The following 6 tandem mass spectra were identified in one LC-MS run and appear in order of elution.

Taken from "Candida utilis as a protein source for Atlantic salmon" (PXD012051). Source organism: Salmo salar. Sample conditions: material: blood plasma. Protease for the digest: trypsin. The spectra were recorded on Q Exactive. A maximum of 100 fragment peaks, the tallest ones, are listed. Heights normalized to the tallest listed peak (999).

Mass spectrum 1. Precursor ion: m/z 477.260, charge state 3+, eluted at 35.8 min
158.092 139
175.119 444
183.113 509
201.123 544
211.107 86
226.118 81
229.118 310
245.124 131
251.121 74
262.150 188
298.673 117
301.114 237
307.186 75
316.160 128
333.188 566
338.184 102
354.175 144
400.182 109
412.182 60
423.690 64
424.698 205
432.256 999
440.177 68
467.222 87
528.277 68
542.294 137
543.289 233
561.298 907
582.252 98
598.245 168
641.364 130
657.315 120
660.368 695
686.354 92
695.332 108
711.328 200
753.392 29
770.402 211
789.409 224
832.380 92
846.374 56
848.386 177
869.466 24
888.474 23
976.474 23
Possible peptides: {"IKDGQVEVEVASR": "99%"}
Calculated mass: 1428.7573 Da
Backbone bonds with an ion: 8 of 12
Source protein: Uncharacterized protein (LOC106570873, A0ABM3CXL7)
Neutral mass: 1428.758 Da
Peak assignments:
175.119  y1
262.150  y2
333.188  y3
432.256  y4
561.298  y5
660.368  y6
789.409  y7
888.474  y8
542.294  b5
641.364  b6
770.402  b7
869.466  b8
158.092  y1-NH3
245.124  y2-NH3
316.160  y3-NH3
543.289  y5-H2O
528.277  y10-H2O++
201.123  int. VE-CO
211.107  int. VE-H2O
229.118  int. VE
301.114  int. DGQ
400.182  int. DGQV

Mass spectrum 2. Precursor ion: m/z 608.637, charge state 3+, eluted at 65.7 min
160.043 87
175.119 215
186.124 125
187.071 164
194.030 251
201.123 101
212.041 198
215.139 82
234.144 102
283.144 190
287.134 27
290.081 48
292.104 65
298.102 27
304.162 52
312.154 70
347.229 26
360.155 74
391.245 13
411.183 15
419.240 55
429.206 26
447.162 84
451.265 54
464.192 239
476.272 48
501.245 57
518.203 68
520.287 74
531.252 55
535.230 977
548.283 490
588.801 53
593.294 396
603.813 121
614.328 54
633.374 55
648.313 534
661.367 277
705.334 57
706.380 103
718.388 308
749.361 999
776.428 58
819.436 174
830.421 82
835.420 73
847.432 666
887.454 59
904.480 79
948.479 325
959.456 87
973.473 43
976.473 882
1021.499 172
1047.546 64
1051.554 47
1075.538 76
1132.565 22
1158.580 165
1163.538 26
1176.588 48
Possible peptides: {"RVYEIGEEVTLAC[+57.0215]ER": "99%"}
Calculated mass: 1822.8883 Da
Backbone bonds with an ion: 12 of 14
Source protein: Beta-2-glycoprotein 1 (LOC106585643, A0A1S3PIP9)
Neutral mass: 1822.889 Da
Peak assignments:
175.119  y1
304.162  y2
464.192  y3
535.230  y4
648.313  y5
749.361  y6
1163.538  y10
419.240  b3
548.283  b4
661.367  b5
718.388  b6
847.432  b7
976.473  b8
1075.538  b9
1176.588  b10
588.801  b10++
287.134  y2-NH3
447.162  y3-NH3
518.203  y4-NH3
830.421  y7-H2O
531.252  b4-NH3
959.456  b8-NH3
1158.580  b10-H2O
391.245  a3
520.287  a4
633.374  a5
819.436  a7
948.479  a8
1047.546  a9
187.071  int. GE
201.123  int. VT
215.139  int. TL
290.081  int. C[+57.0215]E

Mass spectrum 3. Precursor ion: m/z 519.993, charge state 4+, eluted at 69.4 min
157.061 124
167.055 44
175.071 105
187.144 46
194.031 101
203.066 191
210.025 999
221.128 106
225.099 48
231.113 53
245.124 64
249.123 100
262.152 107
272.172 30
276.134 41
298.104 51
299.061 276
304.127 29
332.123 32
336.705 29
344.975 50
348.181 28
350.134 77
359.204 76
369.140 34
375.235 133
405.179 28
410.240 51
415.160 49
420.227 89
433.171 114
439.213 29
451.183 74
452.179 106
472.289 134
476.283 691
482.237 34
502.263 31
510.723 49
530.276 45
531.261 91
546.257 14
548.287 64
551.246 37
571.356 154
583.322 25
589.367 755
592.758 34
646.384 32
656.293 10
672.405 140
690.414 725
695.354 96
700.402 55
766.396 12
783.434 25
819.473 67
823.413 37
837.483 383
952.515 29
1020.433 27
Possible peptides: {"SHKEPYYDYAGAFQC[+57.0215]LK": "90%"}
Calculated mass: 2075.9411 Da
Backbone bonds with an ion: 8 of 16
Neutral mass: 2075.943 Da
Peak assignments:
420.227  y3
548.287  y4
695.354  y5
348.181  y5++
766.396  y6
823.413  y7
225.099  b2
482.237  b4
1020.433  b8
510.723  b8++
656.293  b11++
530.276  y4-H2O
531.261  y4-NH3
439.213  y8-NH3++

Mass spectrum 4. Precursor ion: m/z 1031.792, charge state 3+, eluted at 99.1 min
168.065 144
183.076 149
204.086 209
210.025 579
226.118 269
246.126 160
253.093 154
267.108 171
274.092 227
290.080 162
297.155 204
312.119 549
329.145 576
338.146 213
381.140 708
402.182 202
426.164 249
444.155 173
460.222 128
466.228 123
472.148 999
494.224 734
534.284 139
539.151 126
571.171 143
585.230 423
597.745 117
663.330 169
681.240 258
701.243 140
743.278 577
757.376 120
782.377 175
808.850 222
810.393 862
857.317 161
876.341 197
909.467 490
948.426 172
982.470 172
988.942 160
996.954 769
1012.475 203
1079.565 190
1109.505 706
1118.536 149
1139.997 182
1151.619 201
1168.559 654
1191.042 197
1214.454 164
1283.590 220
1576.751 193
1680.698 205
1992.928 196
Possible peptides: {"[-17.0265]-QAEC[+57.0215]LQYPQPAQYSYDGVTEFC[+57.0215]AEKK": "90%"}
Calculated mass: 3092.3532 Da
Backbone bonds with an ion: 12 of 25
Source protein: Saxitoxin and tetrodotoxin-binding protein 2 (LOC106604696, A0A1S3RTD1)
Neutral mass: 3092.354 Da
Peak assignments:
782.377  y6
1012.475  y8
1168.559  y10
1283.590  y11
948.426  y16++
996.954  y17++
1109.505  y19++
1191.042  y20++
183.076  b2
312.119  b3
472.148  b4
585.230  b5
876.341  b7
444.155  a4
297.155  int. QPA
402.182  int. C[+57.0215]LQ

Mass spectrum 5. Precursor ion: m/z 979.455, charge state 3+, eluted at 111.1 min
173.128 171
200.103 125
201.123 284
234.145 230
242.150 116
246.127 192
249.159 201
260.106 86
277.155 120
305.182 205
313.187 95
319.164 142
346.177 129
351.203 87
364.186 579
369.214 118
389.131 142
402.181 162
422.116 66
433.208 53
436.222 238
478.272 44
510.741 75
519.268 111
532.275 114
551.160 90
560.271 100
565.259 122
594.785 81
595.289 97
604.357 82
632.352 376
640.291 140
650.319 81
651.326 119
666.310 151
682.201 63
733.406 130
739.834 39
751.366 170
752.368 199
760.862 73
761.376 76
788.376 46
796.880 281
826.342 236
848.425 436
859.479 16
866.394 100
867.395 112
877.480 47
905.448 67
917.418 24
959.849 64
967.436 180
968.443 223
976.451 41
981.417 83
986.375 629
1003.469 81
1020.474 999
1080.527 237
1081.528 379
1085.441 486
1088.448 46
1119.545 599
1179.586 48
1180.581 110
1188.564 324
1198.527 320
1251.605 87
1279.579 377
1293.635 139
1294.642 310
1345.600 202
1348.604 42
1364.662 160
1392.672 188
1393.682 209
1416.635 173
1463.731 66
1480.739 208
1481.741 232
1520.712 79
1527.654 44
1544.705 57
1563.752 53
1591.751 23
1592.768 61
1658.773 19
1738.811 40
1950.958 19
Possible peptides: {"RAQYITDGDVC[+57.0215]IQAFLVC[+57.0215]C[+57.0215]TEMASK": "99%"}
Calculated mass: 2935.3337 Da
Backbone bonds with an ion: 20 of 24
Neutral mass: 2935.343 Da
Peak assignments:
234.145  y2
305.182  y3
436.222  y4
565.259  y5
666.310  y6
826.342  y7
986.375  y8
1085.441  y9
1198.527  y10
1345.600  y11
1416.635  y12
1544.705  y13
519.268  b4
632.352  b5
733.406  b6
848.425  b7
905.448  b8
1020.474  b9
510.741  b9++
1119.545  b10
560.271  b10++
1279.579  b11
640.291  b11++
1392.672  b12
1520.712  b13
760.862  b13++
1591.751  b14
1738.811  b15
1950.958  b17
1527.654  y13-NH3
604.357  a5
1364.662  a12
1563.752  a14
200.103  int. AQ
242.150  int. IQ
249.159  int. YI-CO
260.106  int. VC[+57.0215]
277.155  int. YI
313.187  int. IQA
389.131  int. TDGD
402.181  int. C[+57.0215]IQ
422.116  int. C[+57.0215]C[+57.0215]T
551.160  int. C[+57.0215]C[+57.0215]TE
1393.682  b12 13C
Likely also present: SLYISVNVLTDTGSEMVK (2+, m/z 978.50): b2 201.123, b3 364.186, y6 650.319, y7 751.366, y8 866.394, y9 967.436, y10 1080.527, y11 1179.586, y12 1293.635

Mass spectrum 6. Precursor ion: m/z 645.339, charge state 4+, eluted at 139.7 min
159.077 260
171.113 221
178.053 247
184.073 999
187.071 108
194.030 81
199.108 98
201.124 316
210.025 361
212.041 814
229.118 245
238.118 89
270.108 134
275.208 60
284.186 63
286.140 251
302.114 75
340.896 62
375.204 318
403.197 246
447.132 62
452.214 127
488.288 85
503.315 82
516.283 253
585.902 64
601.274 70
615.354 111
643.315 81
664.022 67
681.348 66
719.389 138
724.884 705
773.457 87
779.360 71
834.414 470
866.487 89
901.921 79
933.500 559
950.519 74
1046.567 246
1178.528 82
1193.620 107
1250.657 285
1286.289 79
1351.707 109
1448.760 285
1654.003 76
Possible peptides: {"DATMSILDIGLPTGFIVDTDDLKK": "99%"}
Calculated mass: 2577.3248 Da
Backbone bonds with an ion: 12 of 23
Source protein: Complement C3 (LOC106605128, A0ABM3ETF7)
Neutral mass: 2577.327 Da
Peak assignments:
275.208  y2
503.315  y4
719.389  y6
834.414  y7
933.500  y8
1046.567  y9
1193.620  y10
1250.657  y11
1351.707  y12
1448.760  y13
724.884  y13++
866.487  y16++
187.071  b2
270.108  b3-H2O
601.274  b6-H2O
159.077  a2
286.140  int. DIG
403.197  int. PTGF
447.132  int. DTDD
516.283  int. PTGFI